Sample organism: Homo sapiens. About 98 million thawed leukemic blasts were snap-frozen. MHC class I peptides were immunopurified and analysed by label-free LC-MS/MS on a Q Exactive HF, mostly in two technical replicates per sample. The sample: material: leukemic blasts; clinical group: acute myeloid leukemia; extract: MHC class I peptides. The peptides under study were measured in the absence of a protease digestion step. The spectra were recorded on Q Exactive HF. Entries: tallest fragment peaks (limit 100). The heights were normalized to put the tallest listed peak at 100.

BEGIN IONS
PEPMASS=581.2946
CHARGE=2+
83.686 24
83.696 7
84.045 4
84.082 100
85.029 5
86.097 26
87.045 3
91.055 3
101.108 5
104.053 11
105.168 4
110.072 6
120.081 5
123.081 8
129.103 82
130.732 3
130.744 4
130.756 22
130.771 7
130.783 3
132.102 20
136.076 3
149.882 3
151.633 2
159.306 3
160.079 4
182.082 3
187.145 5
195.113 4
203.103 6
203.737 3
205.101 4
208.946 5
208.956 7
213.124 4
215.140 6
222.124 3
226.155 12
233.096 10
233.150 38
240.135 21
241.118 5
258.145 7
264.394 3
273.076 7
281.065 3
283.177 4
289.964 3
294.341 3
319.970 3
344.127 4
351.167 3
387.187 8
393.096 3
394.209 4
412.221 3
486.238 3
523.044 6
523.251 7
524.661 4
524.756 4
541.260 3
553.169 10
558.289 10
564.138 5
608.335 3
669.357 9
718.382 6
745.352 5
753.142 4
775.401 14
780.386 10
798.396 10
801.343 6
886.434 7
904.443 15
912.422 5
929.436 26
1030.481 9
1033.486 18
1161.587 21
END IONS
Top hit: KEEGPKEMTL
Confidence: 99%
Competing matches: none in contention
Monoisotopic mass: 1160.5747 Da
Matched intensity: 54%
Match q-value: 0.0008
Taxon: Homo sapiens
Neutral mass: 1160.575 Da
Residues the ladder does not order: none
Annotation: {"132.102": "y1", "233.150": "y2", "718.382": "y6", "775.401": "y7", "904.443": "y8", "1033.486": "y9", "258.145": "b2", "387.187": "b3", "541.260": "b5", "669.357": "b6", "798.396": "b7", "929.436": "b8", "1030.481": "b9", "215.140": "y2-H2O", "886.434": "y8-H2O", "240.135": "b2-H2O", "241.118": "b2-NH3", "523.251": "b5-H2O", "780.386": "b7-H2O", "912.422": "b8-NH3", "101.108": "a1", "1161.587": "prec", "283.177": "int. GPK", "412.221": "int. EGPK", "486.238": "int. PKEM", "84.045": "E-H2O immonium", "84.082": "K-NH3 immonium", "86.097": "L/I immonium", "104.053": "M immonium"}